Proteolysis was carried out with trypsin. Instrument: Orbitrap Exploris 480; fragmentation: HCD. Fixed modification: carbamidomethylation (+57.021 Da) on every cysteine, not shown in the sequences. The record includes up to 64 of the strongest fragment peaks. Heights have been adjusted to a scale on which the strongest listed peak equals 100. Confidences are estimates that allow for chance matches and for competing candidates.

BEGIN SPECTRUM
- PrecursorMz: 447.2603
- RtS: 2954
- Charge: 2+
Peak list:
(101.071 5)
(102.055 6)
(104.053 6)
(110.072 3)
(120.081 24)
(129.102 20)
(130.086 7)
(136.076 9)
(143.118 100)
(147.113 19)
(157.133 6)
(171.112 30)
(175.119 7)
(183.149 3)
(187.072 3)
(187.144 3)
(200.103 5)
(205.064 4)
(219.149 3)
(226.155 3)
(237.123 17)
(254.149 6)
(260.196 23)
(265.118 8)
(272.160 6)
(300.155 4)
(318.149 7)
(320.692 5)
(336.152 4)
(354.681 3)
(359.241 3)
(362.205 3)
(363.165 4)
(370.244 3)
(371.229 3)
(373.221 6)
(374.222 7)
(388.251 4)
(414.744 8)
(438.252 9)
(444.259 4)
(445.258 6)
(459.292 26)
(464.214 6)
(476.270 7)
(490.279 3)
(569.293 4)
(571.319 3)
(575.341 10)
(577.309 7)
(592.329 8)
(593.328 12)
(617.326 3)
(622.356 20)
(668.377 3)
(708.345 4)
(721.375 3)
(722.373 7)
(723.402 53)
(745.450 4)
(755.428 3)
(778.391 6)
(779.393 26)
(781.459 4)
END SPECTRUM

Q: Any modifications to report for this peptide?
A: Negative.

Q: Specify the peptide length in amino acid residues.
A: It contains 8 residues.

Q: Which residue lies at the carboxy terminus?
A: That is lysine (K).

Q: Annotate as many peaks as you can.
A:
| m/z | ion |
|---|---|
| 101.071 | immonium Q |
| 129.102 | y1-H2O |
| 130.086 | y1-NH3 |
| 136.076 | immonium Y |
| 143.118 | a2 |
| 147.113 | y1 |
| 171.112 | b2 |
| 200.103 | internal AQ |
| 237.123 | internal TY-CO |
| 254.149 | b3-H2O |
| 260.196 | y2 |
| 265.118 | internal TY |
| 272.160 | b3 |
| 336.152 | internal TYA |
| 362.205 | y6++ |
| 363.165 | internal YAQ |
| 370.244 | y3-H2O |
| 371.229 | y3-NH3 |
| 388.251 | y3 |
| 438.252 | parent-H2O++ |
| 459.292 | y4 |
| 464.214 | internal TYAQ |
| 622.356 | y5 |
| 723.402 | y6 |

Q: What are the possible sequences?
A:
* GITYAQLK, 99%